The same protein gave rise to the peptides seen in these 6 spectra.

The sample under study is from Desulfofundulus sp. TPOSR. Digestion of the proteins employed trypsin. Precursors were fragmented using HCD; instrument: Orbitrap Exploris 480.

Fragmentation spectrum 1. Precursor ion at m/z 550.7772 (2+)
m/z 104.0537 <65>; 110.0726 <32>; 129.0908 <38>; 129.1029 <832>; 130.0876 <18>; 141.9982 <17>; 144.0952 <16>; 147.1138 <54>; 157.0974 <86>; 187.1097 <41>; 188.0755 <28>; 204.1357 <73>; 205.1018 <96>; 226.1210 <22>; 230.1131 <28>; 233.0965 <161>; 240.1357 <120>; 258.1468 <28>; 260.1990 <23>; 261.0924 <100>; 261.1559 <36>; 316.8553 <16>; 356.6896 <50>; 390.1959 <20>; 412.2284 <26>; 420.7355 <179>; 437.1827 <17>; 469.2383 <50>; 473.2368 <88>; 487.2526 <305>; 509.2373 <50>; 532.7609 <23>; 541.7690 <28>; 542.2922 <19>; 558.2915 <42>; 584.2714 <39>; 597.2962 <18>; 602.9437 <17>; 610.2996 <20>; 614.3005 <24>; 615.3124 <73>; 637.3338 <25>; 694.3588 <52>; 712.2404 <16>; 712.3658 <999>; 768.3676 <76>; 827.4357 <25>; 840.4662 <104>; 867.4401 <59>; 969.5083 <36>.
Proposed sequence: MEKPGAPGEGK
Confidence: near certain, 99%
Peak annotations: 104.0537 = imm. M | 129.1029 = y1-H2O | 130.0876 = y1-NH3 | 147.1138 = y1 | 187.1097 = y2-NH3 | 204.1357 = y2 | 226.1210 = internal-PGA | 233.0965 = a2 | 240.1357 = internal-EK-H2O | 258.1468 = internal-EK | 261.0924 = b2 | 356.6896 = y8++ | 390.1959 = y4 | 420.7355 = y9++ | 469.2383 = y5-H2O | 487.2526 = y5 | 509.2373 = internal-PGAPGE | 541.7690 = p-H2O++ | 558.2915 = y6 | 597.2962 = y7-H2O | 614.3005 = b6 | 615.3124 = y7 | 694.3588 = y8-H2O | 712.3658 = y8 | 768.3676 = b8 | 840.4662 = y9 | 969.5083 = y10

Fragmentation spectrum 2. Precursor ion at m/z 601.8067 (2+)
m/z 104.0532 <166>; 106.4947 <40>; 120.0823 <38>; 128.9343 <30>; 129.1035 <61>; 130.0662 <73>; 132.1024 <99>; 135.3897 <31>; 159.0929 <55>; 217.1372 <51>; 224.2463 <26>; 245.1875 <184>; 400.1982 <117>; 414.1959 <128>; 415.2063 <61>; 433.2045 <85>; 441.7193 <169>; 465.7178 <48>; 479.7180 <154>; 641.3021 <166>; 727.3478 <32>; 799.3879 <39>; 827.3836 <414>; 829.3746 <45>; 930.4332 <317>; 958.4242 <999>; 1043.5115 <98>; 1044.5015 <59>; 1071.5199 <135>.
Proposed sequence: SGNRPEWMIL
Confidence: near certain, 99%
Peak annotations: 104.0532 = imm. M | 132.1024 = y1 | 159.0929 = imm. W | 245.1875 = y2 | 414.1959 = b7++ | 415.2063 = b4 | 479.7180 = b8++ | 641.3021 = b6 | 799.3879 = a7 | 827.3836 = b7 | 930.4332 = a8 | 958.4242 = b8

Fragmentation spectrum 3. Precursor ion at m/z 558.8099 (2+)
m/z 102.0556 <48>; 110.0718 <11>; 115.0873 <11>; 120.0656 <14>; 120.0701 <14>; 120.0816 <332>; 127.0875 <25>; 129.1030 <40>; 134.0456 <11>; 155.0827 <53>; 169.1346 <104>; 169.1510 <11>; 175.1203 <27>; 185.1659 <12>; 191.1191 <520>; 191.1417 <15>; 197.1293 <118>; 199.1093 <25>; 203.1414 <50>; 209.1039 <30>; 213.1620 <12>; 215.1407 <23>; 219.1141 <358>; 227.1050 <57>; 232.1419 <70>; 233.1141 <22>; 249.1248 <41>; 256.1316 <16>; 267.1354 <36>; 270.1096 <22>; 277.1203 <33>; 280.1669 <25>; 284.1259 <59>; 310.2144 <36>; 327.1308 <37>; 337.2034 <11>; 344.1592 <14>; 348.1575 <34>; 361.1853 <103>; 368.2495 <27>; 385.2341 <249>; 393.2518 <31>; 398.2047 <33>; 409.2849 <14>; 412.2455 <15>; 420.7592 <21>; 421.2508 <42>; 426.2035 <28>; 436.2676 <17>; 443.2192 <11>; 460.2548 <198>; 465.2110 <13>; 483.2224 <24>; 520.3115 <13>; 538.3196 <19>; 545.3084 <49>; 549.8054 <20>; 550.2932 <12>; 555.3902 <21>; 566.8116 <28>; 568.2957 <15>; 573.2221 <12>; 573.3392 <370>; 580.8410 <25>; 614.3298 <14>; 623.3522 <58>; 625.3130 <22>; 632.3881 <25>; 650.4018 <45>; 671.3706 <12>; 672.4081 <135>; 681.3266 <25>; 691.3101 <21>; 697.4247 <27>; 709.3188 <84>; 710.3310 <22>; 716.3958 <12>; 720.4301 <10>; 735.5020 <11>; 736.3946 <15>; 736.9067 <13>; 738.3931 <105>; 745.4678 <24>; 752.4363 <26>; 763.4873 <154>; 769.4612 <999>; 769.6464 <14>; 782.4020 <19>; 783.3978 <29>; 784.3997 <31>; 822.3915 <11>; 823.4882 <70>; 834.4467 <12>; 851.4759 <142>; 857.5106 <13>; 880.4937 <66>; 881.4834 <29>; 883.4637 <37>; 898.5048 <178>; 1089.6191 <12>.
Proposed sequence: AFEPVLVEGR
Confidence: near certain, 99%
Peak annotations: 102.0556 = imm. E | 120.0816 = imm. F | 169.1346 = internal-PV-CO | 175.1203 = y1 | 185.1659 = internal-VL-CO | 191.1191 = a2 | 197.1293 = internal-PV | 199.1093 = internal-EP-CO | 213.1620 = internal-VL | 219.1141 = b2 | 227.1050 = internal-EP | 232.1419 = y2 | 249.1248 = internal-FE-CO | 277.1203 = internal-FE | 310.2144 = internal-PVL | 344.1592 = y3-NH3 | 348.1575 = b3 | 361.1853 = y3 | 385.2341 = y7++ | 409.2849 = internal-PVLV | 460.2548 = y4 | 549.8054 = p-H2O++ | 550.2932 = p-NH3++ | 573.3392 = y5 | 672.4081 = y6 | 752.4363 = y7-NH3 | 769.4612 = y7 | 880.4937 = y8-H2O | 881.4834 = y8-NH3 | 898.5048 = y8

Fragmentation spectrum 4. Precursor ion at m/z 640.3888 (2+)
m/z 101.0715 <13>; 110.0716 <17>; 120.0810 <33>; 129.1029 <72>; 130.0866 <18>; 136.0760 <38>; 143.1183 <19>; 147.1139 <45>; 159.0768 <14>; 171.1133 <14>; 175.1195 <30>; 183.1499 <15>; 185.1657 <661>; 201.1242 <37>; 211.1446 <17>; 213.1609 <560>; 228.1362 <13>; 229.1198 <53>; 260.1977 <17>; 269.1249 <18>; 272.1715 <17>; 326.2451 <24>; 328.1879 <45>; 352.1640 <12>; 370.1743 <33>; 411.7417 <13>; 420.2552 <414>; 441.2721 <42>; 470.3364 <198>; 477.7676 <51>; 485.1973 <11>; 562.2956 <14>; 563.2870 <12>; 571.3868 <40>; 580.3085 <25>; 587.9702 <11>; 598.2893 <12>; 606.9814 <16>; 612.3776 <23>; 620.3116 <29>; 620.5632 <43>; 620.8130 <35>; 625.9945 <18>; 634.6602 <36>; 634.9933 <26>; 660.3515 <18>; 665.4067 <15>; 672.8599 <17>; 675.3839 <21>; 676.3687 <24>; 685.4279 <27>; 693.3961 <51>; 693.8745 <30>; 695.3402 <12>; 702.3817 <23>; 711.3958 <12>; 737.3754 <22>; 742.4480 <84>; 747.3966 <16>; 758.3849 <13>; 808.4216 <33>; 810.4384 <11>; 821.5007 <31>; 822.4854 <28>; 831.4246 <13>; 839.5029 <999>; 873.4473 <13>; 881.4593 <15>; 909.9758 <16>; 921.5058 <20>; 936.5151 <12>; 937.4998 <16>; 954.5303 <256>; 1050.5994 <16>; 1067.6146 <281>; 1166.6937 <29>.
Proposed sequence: IVIDPGNTPLIK
Confidence: near certain, 99%
Peak annotations: 129.1029 = y1-H2O | 130.0866 = y1-NH3 | 147.1139 = y1 | 183.1499 = internal-PL-CO | 185.1657 = a2 | 201.1242 = internal-ID-CO | 211.1446 = internal-PL | 213.1609 = b2 | 229.1198 = internal-ID | 260.1977 = y2 | 269.1249 = internal-PGN | 326.2451 = b3 | 328.1879 = internal-VID | 370.1743 = internal-PGNT | 411.7417 = y8-NH3++ | 420.2552 = y8++ | 441.2721 = b4 | 470.3364 = y4 | 477.7676 = y9++ | 571.3868 = y5 | 580.3085 = internal-PGNTPL | 685.4279 = y6 | 742.4480 = y7 | 810.4384 = b8 | 821.5007 = y8-H2O | 839.5029 = y8 | 936.5151 = y9-H2O | 937.4998 = y9-NH3 | 954.5303 = y9 | 1050.5994 = y10-NH3 | 1067.6146 = y10 | 1166.6937 = y11

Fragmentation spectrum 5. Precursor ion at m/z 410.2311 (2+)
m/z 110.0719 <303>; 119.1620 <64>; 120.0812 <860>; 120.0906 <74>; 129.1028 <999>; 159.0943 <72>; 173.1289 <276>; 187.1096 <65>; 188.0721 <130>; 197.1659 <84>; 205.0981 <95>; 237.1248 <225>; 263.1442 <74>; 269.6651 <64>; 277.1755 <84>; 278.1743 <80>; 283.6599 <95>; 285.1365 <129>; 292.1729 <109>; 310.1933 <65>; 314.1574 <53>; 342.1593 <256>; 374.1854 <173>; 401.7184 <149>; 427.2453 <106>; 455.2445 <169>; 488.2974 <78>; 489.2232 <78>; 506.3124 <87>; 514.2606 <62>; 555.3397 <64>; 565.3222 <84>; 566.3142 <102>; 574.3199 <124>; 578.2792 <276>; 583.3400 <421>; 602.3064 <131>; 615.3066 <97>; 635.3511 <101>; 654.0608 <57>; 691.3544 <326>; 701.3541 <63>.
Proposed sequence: KLGFHFA
Confidence: very likely, 95%
Peak annotations: 110.0719 = imm. H | 120.0812 = imm. F | 205.0981 = internal-GF | 237.1248 = y2 | 283.6599 = b5-NH3++ | 285.1365 = internal-FH | 292.1729 = b5++ | 342.1593 = internal-GFH | 374.1854 = y3 | 401.7184 = p-NH3++ | 455.2445 = internal-LGFH | 566.3142 = b5-NH3 | 578.2792 = y5 | 583.3400 = b5 | 691.3544 = y6

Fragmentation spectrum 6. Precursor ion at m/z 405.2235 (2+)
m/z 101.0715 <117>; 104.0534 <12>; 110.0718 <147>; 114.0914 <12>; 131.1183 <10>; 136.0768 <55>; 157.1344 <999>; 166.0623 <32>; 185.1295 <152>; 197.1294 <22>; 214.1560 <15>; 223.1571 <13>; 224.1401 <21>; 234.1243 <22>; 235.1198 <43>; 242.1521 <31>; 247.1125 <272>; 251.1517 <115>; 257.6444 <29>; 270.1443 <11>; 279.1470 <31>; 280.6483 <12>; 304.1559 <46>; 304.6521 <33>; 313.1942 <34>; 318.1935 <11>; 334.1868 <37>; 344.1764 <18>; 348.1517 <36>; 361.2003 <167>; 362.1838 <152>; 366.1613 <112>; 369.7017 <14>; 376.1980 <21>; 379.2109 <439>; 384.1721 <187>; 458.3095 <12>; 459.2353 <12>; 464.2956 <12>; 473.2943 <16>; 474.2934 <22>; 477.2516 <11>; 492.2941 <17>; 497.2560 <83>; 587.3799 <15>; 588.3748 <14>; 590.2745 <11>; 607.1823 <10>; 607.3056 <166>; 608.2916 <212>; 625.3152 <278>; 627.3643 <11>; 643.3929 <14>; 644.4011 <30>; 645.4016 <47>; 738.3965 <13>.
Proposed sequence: AIQIHPM
Confidence: near certain, 98%
Peak annotations: 101.0715 = imm. Q | 104.0534 = imm. M | 110.0718 = imm. H | 157.1344 = a2 | 185.1295 = b2 | 214.1560 = internal-IQ-CO | 223.1571 = internal-IH-CO | 235.1198 = internal-HP | 242.1521 = internal-IQ | 247.1125 = y2 | 251.1517 = internal-IH | 366.1613 = y3-H2O | 369.7017 = y6++ | 379.2109 = internal-QIH | 384.1721 = y3 | 492.2941 = internal-IQIH | 497.2560 = y4 | 608.2916 = y5-NH3 | 625.3152 = y5 | 738.3965 = y6

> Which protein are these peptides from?
DNA-directed RNA polymerase subunit beta' (rpoC, A0A1M6LZ86, Desulfofundulus thermosubterraneus).

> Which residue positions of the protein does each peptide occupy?
IVIDPGNTPLIK (135-146), SGNRPEWMIL (219-228), AFEPVLVEGR (425-434), AIQIHPM (435-441), MEKPGAPGEGK (504-514), KLGFHFA (601-607).

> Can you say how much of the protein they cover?
5%, that is 57 of 1169 residues.